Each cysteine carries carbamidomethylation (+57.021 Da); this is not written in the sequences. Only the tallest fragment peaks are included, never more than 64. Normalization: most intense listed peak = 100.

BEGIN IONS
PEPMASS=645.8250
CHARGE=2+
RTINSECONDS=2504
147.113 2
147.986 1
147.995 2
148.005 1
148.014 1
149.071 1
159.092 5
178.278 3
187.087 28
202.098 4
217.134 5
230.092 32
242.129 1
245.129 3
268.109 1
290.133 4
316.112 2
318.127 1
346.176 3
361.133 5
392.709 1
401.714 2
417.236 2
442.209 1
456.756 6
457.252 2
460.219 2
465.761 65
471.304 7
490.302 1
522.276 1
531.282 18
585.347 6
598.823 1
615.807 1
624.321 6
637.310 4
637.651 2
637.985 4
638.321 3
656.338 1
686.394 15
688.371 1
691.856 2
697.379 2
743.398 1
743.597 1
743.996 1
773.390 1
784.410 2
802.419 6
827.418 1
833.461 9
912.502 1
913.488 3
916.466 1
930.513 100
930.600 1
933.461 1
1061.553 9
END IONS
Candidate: (+43.01)-WMPFTNPARK (confidence 0.80) / something else (confidence 0.20)
Matched peaks:
147.113  y(1)
159.092  imm W
202.098  a(1)
217.134  int PF-28
230.092  b(1)
245.129  int PF
346.176  int PFT
361.133  b(2)
417.236  y(7)^2
456.756  y(8)-18^2
457.252  y(8)-17^2
460.219  int PFTN
465.761  y(8)^2
471.304  y(4)
522.276  y(9)-18^2
531.282  y(9)^2
585.347  y(5)
637.310  precursor-17^2
686.394  y(6)
833.461  y(7)
912.502  y(8)-18
913.488  y(8)-17
930.513  y(8)
1061.553  y(9)

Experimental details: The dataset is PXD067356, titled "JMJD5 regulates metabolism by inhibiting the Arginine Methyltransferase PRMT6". The study's record names Homo sapiens and Mus musculus. The sample: genotype: JMJD5 wild type. Digestion was done with trypsin. MS instrument: Orbitrap Fusion Lumos | fragmentation: HCD.